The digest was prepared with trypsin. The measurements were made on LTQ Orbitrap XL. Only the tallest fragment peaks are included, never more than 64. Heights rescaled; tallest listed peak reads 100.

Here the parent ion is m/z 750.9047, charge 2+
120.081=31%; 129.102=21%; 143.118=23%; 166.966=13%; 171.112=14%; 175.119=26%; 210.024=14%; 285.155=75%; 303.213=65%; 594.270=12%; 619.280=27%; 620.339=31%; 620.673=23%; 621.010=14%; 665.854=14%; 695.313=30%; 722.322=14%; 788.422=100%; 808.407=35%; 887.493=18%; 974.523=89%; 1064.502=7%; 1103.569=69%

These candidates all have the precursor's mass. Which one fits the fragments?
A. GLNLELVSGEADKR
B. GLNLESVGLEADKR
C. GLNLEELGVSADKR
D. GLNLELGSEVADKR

Option B, GLNLESVGLEADKR.

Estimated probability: 0.99
Explained peaks:
* 175.119 = y1
* 303.213 = y2
* 788.422 = y7
* 887.493 = y8
* 974.523 = y9
* 1103.569 = y10
* 665.854 = y12^2
* 171.112 = b2
* 285.155 = b3
* 143.118 = a2